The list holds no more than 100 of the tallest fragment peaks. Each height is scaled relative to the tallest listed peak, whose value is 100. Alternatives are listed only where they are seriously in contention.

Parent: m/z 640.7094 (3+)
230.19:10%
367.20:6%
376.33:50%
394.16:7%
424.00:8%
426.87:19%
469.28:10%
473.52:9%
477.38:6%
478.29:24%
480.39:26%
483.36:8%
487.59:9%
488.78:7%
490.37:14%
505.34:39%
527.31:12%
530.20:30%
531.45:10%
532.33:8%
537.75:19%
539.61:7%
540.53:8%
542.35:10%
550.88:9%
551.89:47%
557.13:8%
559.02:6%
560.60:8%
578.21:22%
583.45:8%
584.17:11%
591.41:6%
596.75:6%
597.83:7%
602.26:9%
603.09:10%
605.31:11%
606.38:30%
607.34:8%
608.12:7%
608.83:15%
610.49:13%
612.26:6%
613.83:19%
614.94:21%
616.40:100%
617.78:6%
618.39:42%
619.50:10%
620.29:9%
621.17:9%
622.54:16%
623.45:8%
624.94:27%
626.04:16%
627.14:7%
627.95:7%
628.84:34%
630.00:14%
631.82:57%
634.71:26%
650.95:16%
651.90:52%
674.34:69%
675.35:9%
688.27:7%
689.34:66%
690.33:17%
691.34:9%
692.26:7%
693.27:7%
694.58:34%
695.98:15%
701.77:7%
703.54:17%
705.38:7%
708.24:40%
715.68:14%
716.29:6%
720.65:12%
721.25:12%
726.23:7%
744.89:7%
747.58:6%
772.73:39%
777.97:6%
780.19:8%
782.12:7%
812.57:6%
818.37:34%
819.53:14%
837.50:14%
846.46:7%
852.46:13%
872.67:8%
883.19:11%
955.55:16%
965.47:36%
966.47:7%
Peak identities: 367.20 is b1+; 376.33 is y1+; 426.87 is b5++; 478.29 is y6++; 480.39 is b2+; 483.36 is b6++; 505.34 is y2+; 551.89 is b7++; 616.40 is b8++; 618.39 is y3+; 619.50 is y3+ isotope; 651.90 is b9++; 689.34 is y4+; 690.33 is y4+ isotope; 705.38 is b4+; 708.24 is b10++; 721.25 is y10++; 772.73 is b11++; 818.37 is y5+; 819.53 is y5+ isotope; 852.46 is b5+; 955.55 is y6+; 965.47 is b6+; 966.47 is b6+ isotope
Leading candidate: [TMT6plex]-HIPQFLHEALEK[TMT6plex]
How sure: 0.99
Mods: a TMT 6/10/11-plex tag on the N-terminus and a TMT 6/10/11-plex tag on K12
Elemental formula: C84[13C]8H144N20[15N]2O22
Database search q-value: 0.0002
Neutral mass: 1919.106 Da
Stretches of unproven order: P3-Q4

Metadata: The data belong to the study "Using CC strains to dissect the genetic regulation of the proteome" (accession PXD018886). In terms of species, the sample is from Mus musculus. Sample details: material: liver; strain: Collaborative Cross inbred strains (mixed); mixed: 10 Collaborative Cross mice of both sexes plus pooled reference channel. Protein digestion was performed with trypsin. Data were collected with CID fragmentation on Orbitrap Fusion Lumos. MS2 resolution: low (0.5 m/z tolerance).